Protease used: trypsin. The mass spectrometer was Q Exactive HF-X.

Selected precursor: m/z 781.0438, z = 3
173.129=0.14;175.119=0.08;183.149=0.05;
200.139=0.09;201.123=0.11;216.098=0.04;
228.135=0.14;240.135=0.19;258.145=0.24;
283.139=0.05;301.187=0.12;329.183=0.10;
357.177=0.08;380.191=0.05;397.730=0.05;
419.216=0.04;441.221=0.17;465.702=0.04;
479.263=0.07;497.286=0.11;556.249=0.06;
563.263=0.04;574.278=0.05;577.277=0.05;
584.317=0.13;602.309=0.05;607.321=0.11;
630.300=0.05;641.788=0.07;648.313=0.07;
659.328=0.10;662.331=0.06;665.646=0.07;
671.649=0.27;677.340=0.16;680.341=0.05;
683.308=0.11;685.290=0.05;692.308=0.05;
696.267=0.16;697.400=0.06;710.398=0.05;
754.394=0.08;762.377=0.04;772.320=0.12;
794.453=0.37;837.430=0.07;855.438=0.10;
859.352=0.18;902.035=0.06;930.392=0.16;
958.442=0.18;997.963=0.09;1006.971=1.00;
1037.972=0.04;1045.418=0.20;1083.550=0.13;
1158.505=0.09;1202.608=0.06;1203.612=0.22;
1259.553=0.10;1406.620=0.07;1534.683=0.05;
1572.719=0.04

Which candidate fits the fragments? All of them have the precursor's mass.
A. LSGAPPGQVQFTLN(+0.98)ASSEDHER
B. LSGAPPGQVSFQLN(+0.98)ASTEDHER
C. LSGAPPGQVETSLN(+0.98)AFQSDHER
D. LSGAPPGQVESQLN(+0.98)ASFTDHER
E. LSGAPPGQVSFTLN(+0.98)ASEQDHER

Option: A; peptide: LSGAPPGQVQFTLN(+0.98)ASSEDHER. Per candidate, the matched b and y ions number 18 for A, 10 for B, 9 for C, 9 for D and 9 for E.

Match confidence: 99%
Peaks accounted for: 175.119: y1+; 441.221: y3+; 556.249: y4+; 685.290: y5+; 772.320: y6+; 859.352: y7+; 930.392: y8+; 465.702: y8++; 1045.418: y9+; 1158.505: y10+; 1259.553: y11+; 1406.620: y12+; 1534.683: y13+; 958.442: y17++; 1006.971: y18++; 201.123: b2+; 258.145: b3+; 329.183: b4+; 997.963: y18-H2O++; 240.135: b3-H2O+; 173.129: a2+; 301.187: a4+; 200.139: int. QV-CO; 216.098: int. SGA; 228.135: int. QV; 283.139: int. PGQ; 380.191: int. PPGQ; 479.263: int. PPGQV; 607.321: int. PPGQVQ